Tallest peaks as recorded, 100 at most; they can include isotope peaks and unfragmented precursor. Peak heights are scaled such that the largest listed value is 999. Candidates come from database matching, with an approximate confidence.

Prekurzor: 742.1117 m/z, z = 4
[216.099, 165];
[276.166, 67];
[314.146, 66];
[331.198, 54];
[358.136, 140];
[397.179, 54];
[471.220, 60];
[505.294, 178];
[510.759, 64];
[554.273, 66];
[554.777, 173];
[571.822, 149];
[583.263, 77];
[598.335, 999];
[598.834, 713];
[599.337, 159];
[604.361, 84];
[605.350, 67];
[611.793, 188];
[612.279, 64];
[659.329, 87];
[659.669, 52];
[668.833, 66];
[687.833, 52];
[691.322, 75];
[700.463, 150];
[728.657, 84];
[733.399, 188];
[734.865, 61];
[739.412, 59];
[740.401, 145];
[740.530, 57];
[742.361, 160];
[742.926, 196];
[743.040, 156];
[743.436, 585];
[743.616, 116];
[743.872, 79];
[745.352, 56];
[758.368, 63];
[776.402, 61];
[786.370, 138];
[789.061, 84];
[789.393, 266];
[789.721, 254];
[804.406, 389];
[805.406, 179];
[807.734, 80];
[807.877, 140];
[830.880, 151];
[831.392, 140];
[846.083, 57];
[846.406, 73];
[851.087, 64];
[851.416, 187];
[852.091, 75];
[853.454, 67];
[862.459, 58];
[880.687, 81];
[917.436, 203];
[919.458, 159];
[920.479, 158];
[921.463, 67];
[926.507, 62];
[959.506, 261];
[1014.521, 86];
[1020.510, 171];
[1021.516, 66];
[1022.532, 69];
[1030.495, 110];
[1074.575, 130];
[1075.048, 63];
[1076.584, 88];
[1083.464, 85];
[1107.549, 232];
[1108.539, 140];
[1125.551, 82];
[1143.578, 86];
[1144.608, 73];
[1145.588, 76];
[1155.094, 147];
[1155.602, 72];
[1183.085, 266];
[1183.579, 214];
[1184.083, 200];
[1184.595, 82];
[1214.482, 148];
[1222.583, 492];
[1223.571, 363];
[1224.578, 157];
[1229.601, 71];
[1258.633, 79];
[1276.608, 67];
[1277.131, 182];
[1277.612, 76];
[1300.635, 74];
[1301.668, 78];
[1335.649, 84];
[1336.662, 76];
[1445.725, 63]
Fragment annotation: y4 (505.29), y5 (604.36), y6 (733.40), y7 (862.46), y8 (919.46), y9 (1020.51), y9²⁺ (510.76), y10 (1107.55), y10²⁺ (554.27), y11 (1222.58), y11²⁺ (611.79), y12 (1335.65), y20²⁺ (1074.58), y22²⁺ (1183.09), y22³⁺ (789.06), y23³⁺ (851.09), b3 (314.15), y12-H2O²⁺ (659.33), y21-H2O²⁺ (1145.59), b4-H2O (397.18), b5-H2O (583.26), y23³⁺ M+1 (851.42), y9 M+1 (1021.52), y22²⁺ M+1 (1183.58), y22²⁺ M+2 (1184.08), y12 M+1 (1336.66)
Candidates, best first:
1. AQNTWGC(+57.02)GNSLRTALIN(+0.98)STGEEVAMRK	99%
Modifications: carbamidomethylation on C7 and deamidation on N17 | Molecular formula: C122H201N39O43S2 | Calculated monoisotopic mass: 2964.4182 Da | Protein match: Prelamin-A/C (LMNA, P02545) | Protein positions: 516-542 | Protein's organism: Homo sapiens | Neutral mass: 2964.418 Da | Order taken from the database: A1-N3, G6-C7, G8-L15, A24-K27

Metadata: Source species: Homo sapiens. The sample: strain: U2OS; treatment: untreated; time: 0 h; extract: His10-SUMO-2 conjugate purification (denaturing). The digest was prepared with trypsin. The fragments were produced by HCD.